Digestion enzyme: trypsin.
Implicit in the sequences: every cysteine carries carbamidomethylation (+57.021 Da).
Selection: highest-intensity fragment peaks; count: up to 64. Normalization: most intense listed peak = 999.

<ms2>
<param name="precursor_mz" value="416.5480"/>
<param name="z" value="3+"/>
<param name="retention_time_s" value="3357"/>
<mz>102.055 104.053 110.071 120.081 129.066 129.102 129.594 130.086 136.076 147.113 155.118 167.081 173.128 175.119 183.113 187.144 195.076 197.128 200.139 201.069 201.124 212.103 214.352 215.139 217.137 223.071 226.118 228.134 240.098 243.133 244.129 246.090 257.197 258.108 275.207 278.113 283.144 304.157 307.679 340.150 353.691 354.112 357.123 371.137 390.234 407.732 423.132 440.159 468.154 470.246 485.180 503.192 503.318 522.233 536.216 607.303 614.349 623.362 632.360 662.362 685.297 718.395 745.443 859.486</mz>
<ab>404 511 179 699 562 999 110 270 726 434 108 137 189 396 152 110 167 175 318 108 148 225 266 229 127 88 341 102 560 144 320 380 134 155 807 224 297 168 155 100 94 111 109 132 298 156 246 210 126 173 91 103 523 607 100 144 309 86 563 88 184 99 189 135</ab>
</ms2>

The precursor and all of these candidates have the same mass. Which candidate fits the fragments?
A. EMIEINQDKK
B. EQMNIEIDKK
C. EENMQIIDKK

Result: B, EQMNIEIDKK. Count the b and y ions that match: 3 for A, 9 for B and 4 for C.

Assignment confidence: 0.99
Annotated peaks: a1 = 102.055 | imm M = 104.053 | y1-H2O = 129.102 | y2-NH3²⁺ = 129.594 | y1-NH3 = 130.086 | y1 = 147.113 | b2-H2O = 240.098 | y2-H2O = 257.197 | b2 = 258.108 | y2 = 275.207 | y5-H2O²⁺ = 307.679 | b3-H2O = 371.137 | y3 = 390.234 | b4-H2O = 485.180 | b4 = 503.192 | y4 = 503.318 | y5-H2O = 614.349 | y5 = 632.360 | y6 = 745.443 | y7 = 859.486